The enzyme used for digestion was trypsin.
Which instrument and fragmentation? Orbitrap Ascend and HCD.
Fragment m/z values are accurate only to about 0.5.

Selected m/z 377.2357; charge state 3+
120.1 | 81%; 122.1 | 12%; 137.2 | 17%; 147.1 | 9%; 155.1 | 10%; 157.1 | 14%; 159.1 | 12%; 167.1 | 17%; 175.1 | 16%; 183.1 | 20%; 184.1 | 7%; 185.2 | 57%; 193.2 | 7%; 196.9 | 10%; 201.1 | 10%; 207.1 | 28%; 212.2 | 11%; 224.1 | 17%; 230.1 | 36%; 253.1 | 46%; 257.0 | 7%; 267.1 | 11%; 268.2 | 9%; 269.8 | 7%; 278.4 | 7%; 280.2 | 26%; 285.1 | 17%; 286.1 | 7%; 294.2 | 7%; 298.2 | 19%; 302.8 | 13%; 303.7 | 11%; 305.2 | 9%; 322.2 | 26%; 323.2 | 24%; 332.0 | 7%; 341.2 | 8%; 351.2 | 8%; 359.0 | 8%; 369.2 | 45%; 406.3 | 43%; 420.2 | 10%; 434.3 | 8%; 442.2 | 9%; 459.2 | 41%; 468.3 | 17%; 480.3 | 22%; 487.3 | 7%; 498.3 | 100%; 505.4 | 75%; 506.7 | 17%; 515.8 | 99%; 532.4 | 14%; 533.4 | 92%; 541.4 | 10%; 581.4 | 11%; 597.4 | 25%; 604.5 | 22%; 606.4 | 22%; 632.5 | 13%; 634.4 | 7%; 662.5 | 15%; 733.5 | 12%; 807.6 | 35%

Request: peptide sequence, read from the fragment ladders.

The precursor's neutral mass is 1128.685 Da, given m/z 377.2357 and charge 3+.

y ladder (C-terminus first), start = water + proton (19.018):
y ion 185.2: +166.2 = a gap, left open
y ion 298.2: +113.0 = L/I
y ion 369.2: +71.0 = A
y ion 498.3: +129.1 = E
y ion 597.4: +99.1 = V
y ion 807.6: +210.2 = tentatively L/I + P, order unknown
What is left from the last y ion to MH+: 322.1 = a gap, left open

b fragments, read from the N-terminus, starting with one proton (1.007):
b ion 157.1: +156.1 = tentatively R, or G + V, order unknown
b ion 420.2: +263.1 = a gap, left open
b ion 533.4: +113.2 = L/I
b ion 632.5: +99.1 = V

From b 157.1, y 807.6 and the neutral mass: 166.0 = a gap, left open
From b 420.2, y 807.6 and the neutral mass: 97.1 = P

These singly charged ions give only part of the sequence: <gap 156.1><gap 166.0>PLVEAL<gap 166.2>. I and L are not distinguished.

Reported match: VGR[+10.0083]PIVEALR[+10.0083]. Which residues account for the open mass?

156.1: VG, 156.090 by calculation
166.0: R[+10.0083], 166.109 by calculation
166.2: R[+10.0083], 166.109 by calculation
Peptide mass: 1128.688 Da (calculated).

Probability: 99%
Peaks accounted for: 185.2 (y(1)), 298.2 (y(2)), 369.2 (y(3)), 498.3 (y(4)), 597.4 (y(5)), 807.6 (y(7)), 487.3 (y(8)++), 515.8 (y(9)++), 157.1 (b(2)), 420.2 (b(4)), 533.4 (b(5)), 267.1 (b(5)++), 632.5 (b(6)), 167.1 (y(1)-H2O), 280.2 (y(2)-H2O), 351.2 (y(3)-H2O), 480.3 (y(4)-H2O), 305.2 (b(3)-H2O)